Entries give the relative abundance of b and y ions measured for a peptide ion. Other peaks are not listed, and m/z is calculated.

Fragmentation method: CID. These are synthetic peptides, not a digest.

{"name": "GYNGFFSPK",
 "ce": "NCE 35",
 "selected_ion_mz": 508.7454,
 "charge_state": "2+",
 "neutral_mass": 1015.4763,
 "productMz": [870.378,796.399,773.325,686.293,682.356,625.334,539.225,480.235,478.266,398.703,392.156,341.682,335.135,331.198,313.171,244.166,221.092,147.113],
 "I": [400,10000,1300,2300,4500,1400,1000,900,3201,2800,800,200,800,4399,100,1300,2500,100],
 "ion": ["b8","y7","b7","b6","y6","y5","b5","y8(2+)","y4","y7(2+)","b4","y6(2+)","b3","y3","y5(2+)","y2","b2","y1"]}

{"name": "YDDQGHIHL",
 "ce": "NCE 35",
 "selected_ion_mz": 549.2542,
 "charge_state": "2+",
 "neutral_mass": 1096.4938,
 "productMz": [966.406,934.438,829.348,819.411,716.263,704.384,579.205,576.325,522.183,519.304,483.707,467.723,410.209,394.124,382.245,352.696,288.666,279.098,269.161,260.156],
 "I": [1000,857,1000,3000,857,1857,143,3142,1285,1857,10000,2715,5142,2856,1714,1714,286,2285,1143,286],
 "ion": ["b8","y8","b7","y7","b6","y6","b5","y5","b4","y4","b8(2+)","y8(2+)","y7(2+)","b3","y3","y6(2+)","y5(2+)","b2","y2","y4(2+)"]}

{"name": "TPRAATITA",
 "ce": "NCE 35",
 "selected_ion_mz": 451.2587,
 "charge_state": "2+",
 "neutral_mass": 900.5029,
 "productMz": [812.462,711.415,598.331,497.283,406.735,405.234,356.211,355.209,304.187,191.103],
 "I": [300,7100,900,600,10000,300,700,100,300,3401],
 "ion": ["b8","b7","b6","b5","b8(2+)","y4","b7(2+)","b3","y3","y2"]}

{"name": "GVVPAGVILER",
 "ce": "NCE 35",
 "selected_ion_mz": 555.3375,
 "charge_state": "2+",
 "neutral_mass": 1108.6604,
 "productMz": [953.578,854.509,806.513,693.429,686.420,580.345,530.330,477.293,427.758,424.255,417.246,304.162,256.166],
 "I": [100,4600,100,100,300,300,400,2200,10000,100,200,100,1200],
 "ion": ["y9","y8","b9","b8","y6","b7","y4","y9(2+)","y8(2+)","b5","y3","y2","b3"]}

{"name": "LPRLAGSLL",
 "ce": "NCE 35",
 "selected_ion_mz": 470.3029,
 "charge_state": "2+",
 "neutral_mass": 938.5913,
 "productMz": [826.515,808.504,729.462,695.420,608.388,573.361,551.366,480.329,460.277,413.761,404.756,389.239,367.245,348.214,332.218,245.186,211.144],
 "I": [700,6699,600,5801,600,300,1600,500,500,2200,10000,400,600,1100,200,1500,100],
 "ion": ["y8","b8","y7","b7","b6","y6","b5","b4","y5","y8(2+)","b8(2+)","y4","b3","b7(2+)","y3","y2","b2"]}

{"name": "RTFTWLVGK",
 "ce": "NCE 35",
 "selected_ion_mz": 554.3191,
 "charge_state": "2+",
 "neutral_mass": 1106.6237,
 "productMz": [961.525,951.530,904.504,850.482,805.436,703.414,692.352,602.366,506.272,481.266,452.756,416.287,405.224,403.221,346.679,303.203,204.134],
 "I": [2600,500,10000,200,7100,200,2800,400,700,100,100,1000,200,400,300,2600,3501],
 "ion": ["b8","y8","b7","y7","b6","y6","b5","y5","b4","b8(2+)","b7(2+)","y4","b3","b6(2+)","b5(2+)","y3","y2"]}

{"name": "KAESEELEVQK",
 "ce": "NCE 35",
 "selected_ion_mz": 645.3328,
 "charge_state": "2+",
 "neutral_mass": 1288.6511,
 "productMz": [1161.563,1143.553,1090.526,1015.494,961.484,916.426,874.452,787.383,745.409,674.299,616.366,581.285,572.280,545.257,508.251,503.282,481.245,458.717,416.214,394.195,374.240,373.208,337.653,329.182,275.171,200.139],
 "I": [10000,4800,6699,6401,6099,8398,2000,2500,3201,1801,5200,400,500,1500,400,2400,100,400,500,200,3501,100,300,1100,1300,500],
 "ion": ["y10","b10","y9","b9","y8","b8","y7","b7","y6","b6","y5","y10(2+)","b10(2+)","b5","b9(2+)","y4","y8(2+)","b8(2+)","b4","b7(2+)","y3","y6(2+)","b6(2+)","b3","y2","b2"]}

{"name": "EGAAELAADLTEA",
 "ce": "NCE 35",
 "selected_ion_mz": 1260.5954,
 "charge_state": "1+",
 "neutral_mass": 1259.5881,
 "productMz": [1171.548,1042.505,941.457,932.457,828.373,803.415,713.346,690.330,642.309,619.293,571.272],
 "I": [10000,5000,4900,300,2900,600,1700,300,1100,200,600],
 "ion": ["b12","b11","b10","y9","b9","y8","b8","y7","b7","y6","b6"]}

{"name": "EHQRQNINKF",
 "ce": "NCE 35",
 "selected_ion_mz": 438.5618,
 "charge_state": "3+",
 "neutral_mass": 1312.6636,
 "productMz": [574.800,524.288,521.308,460.259,408.224,267.109,166.086],
 "I": [4119,10000,1177,4707,1765,1765,2354],
 "ion": ["b9(2+)","y8(2+)","y4","y7(2+)","y3","b2","y1"]}

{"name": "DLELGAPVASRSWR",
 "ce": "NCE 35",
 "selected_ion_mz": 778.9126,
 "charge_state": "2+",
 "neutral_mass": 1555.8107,
 "productMz": [1382.706,1109.595,1086.580,958.522,721.399,664.857,600.336,599.304,543.794,515.283,479.764,471.245,448.230,358.161],
 "I": [300,200,100,400,10000,300,2900,100,300,200,400,200,200,200],
 "ion": ["b13","b11","y10","y8","y13(2+)","y12(2+)","y11(2+)","b6","y10(2+)","y9(2+)","y8(2+)","b4","y3","b3"]}

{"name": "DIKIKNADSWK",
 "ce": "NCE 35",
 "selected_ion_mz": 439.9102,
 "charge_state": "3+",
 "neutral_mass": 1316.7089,
 "productMz": [961.510,720.331,606.288,598.392,586.309,545.306,535.251,481.259,470.297,449.753,424.717,420.224,392.240,360.669,357.213,356.721,299.700,229.118],
 "I": [233,1163,1396,698,233,10000,1396,3489,698,465,2094,1628,465,465,233,465,233,698],
 "ion": ["y8","y6","y5","b5","b10(2+)","y9(2+)","y4","y8(2+)","b4","b8(2+)","y7(2+)","y3","b7(2+)","y6(2+)","b3","b6(2+)","b5(2+)","b2"]}